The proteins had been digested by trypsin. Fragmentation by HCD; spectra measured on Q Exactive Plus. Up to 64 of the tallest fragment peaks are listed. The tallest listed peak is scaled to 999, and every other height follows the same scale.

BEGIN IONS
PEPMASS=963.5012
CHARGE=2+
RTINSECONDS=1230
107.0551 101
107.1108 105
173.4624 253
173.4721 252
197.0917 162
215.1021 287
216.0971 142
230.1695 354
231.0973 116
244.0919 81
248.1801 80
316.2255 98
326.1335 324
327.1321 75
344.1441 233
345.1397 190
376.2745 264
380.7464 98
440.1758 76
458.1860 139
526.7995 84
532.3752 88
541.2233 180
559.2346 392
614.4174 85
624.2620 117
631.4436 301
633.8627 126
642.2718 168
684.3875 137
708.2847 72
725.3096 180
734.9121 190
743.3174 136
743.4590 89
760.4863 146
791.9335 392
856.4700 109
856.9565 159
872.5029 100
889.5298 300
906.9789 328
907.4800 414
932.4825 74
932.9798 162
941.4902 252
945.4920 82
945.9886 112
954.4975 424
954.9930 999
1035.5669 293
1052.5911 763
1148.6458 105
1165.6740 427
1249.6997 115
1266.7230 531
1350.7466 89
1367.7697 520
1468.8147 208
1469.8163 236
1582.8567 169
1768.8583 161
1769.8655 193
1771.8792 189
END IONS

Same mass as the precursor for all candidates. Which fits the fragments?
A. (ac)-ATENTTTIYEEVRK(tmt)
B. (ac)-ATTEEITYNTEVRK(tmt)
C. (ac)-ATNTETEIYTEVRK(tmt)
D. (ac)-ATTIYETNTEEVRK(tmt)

The answer is (ac)-ATENTTTIYEEVRK(tmt), option A.

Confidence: 0.99
Fragment matches: 954.9930 (parent-NH3(2+)); 1052.5911 (y6); 1266.7230 (y8); 1367.7697 (y9); 1165.6740 (y7); 954.4975 (parent-H2O(2+)); 907.4800 (y13(2+) isotope); 559.2346 (b5); 791.9335 (y11(2+)); 230.1695 (whole tag); 906.9789 (y13(2+)); 326.1335 (b3-H2O); 631.4436 (y3); 889.5298 (y5); 1035.5669 (y6-NH3); 215.1021 (b2); 376.2745 (y1); 1469.8163 (y10 isotope); 344.1441 (b3); 1468.8147 (y10); 345.1397 (int TEN); 734.9121 (y10(2+)); 541.2233 (b5-H2O); 1582.8567 (y11); 642.2718 (b6-H2O); 197.0917 (b2-H2O); 760.4863 (y4); 216.0971 (int NT); 458.1860 (b4); 684.3875 (y9(2+)); 743.3174 (b7-H2O); 633.8627 (y8(2+)); 231.0973 (int TE); 1249.6997 (y8-NH3); 1148.6458 (y7-NH3); 872.5029 (y5-NH3); 743.4590 (y4-NH3); 1350.7466 (y9-NH3); 532.3752 (y2); 614.4174 (y3-NH3); 244.0919 (int EN); 440.1758 (b4-H2O)